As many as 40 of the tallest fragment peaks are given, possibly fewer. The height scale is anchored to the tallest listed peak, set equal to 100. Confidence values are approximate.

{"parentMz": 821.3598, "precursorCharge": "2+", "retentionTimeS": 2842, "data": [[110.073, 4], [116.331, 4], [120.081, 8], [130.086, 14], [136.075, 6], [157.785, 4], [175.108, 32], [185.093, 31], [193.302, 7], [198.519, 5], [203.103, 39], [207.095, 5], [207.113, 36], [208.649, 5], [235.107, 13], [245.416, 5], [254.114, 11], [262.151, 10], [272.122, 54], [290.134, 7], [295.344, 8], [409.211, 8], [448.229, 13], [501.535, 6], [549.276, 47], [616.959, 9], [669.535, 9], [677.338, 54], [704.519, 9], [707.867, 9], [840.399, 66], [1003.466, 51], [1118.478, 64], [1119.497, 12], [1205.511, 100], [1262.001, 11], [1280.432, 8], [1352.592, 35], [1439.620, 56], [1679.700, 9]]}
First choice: TTSFSDYYQTWSR 99%
Modified residues: none
Molecular formula: C74H100N18O25
Calculated mass: 1640.7107 Da
Precursor mass error: -3.4 ppm
Protein: Ubiquitin-conjugating enzyme E2 U (UBE2U, Q5VVX9)
Residues: 173-185
Protein's organism: Homo sapiens
Observed mass: 1640.705 Da
Residues whose order the peaks leave open: S12-R13
Peaks accounted for: 120.081 (imm F), 136.075 (imm Y), 175.108 (a2), 185.093 (b2-H2O), 203.103 (b2), 207.113 (int(SF-CO)), 235.107 (int(SF)), 262.151 (y2), 272.122 (b3-H2O), 290.134 (b3), 448.229 (y3), 549.276 (y4), 677.338 (y5), 840.399 (y6), 1003.466 (y7), 1118.478 (y8), 1205.511 (y9), 1352.592 (y10), 1439.620 (y11)

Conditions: Species of origin: Homo sapiens. Proteins were digested with trypsin. Fragmentation = HCD.